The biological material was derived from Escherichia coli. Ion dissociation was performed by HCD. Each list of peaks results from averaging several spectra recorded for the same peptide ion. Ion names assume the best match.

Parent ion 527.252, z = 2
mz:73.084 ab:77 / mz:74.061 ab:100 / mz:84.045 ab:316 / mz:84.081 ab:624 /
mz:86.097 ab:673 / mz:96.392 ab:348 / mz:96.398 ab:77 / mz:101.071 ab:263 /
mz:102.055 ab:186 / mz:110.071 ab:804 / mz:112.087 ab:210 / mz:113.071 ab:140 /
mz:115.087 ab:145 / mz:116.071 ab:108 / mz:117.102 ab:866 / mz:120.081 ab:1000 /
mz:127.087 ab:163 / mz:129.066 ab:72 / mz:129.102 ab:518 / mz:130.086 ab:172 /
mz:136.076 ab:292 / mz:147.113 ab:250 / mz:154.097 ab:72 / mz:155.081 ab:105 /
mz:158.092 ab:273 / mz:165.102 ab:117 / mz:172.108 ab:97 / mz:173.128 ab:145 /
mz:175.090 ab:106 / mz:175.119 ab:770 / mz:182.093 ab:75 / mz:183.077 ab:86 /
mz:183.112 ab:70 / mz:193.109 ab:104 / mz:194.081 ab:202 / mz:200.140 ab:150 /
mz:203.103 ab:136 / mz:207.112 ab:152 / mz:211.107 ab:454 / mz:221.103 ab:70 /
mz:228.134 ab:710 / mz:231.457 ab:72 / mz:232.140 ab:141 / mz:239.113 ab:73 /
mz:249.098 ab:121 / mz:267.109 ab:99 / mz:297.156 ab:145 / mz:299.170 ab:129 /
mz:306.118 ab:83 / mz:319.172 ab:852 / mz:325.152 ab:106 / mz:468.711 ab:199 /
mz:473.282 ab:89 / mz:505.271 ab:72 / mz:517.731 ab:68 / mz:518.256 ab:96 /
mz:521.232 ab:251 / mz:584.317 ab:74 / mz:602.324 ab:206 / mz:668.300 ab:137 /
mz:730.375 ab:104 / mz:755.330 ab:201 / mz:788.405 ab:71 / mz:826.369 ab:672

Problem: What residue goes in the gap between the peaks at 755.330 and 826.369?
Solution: The two peaks differ by 71.039; this matches alanine (A), residue mass 71.037.

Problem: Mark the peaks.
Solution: 175.12 = y1+ +R; 319.17 = y3+ +GS; 521.23 = y5+ +SD; 668.30 = y6+ +F; 755.33 = y7+ +S; 826.37 = y8+ +A; 228.13 = b2+ +VQ; 299.17 = b3+ +A; 158.09 = y1-NH3+; 468.71 = y9-H2O++; 211.11 = b2-NH3+; 200.14 = a2+; 84.05 = immonium Q-NH3; 101.07 = immonium Q; 112.09 = immonium R-NH3; 120.08 = immonium F

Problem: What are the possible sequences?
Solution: VQASFSDGSR
Reliability: 0.99